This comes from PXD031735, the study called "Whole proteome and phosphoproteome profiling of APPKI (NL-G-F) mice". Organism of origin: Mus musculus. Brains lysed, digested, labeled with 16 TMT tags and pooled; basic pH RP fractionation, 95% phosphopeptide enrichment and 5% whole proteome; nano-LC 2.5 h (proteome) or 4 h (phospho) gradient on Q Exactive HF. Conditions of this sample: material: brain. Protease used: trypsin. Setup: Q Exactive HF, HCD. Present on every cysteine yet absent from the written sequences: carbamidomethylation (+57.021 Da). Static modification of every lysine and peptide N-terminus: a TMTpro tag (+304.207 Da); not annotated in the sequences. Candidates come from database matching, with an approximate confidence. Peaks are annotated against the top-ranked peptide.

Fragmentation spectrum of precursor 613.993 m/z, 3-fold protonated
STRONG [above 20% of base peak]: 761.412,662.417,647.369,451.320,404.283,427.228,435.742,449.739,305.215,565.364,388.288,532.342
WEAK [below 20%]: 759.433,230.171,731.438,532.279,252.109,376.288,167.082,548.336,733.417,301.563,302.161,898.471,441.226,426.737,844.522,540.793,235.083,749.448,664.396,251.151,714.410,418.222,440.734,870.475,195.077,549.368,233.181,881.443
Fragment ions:
m/z 451.320: y1 +K
m/z 565.364: y2 +N
m/z 662.417: y3 +P
m/z 404.283: b1 +V
m/z 532.342: b2 +Q
m/z 647.369: b3 +D
m/z 761.412: b4 +N
m/z 898.471: b5 +H
m/z 449.739: b5(2+)
m/z 548.336: y2-NH3
m/z 731.438: y4-H3PO4
m/z 844.522: y5-H3PO4
m/z 881.443: b5-NH3
m/z 440.734: b5-H2O(2+)
m/z 441.226: b5-NH3(2+)
m/z 540.793: b7-H3PO4(2+)
m/z 376.288: a1
m/z 733.417: a4
m/z 870.475: a5
m/z 251.151: int. HL
m/z 252.109: int. NH
m/z 305.215: intact tag
Candidate sequences:
- VQDNHLS[Phospho]PNK (confidence 0.99)
Modified residues: phosphorylation on S7
Formula: C64[13C]14H129N18[15N]4O26P
Theoretical neutral mass: 1838.9537 Da
Bond coverage: 8 of 9
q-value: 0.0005
Taxon: Mus musculus
Order taken from the database: L6-S7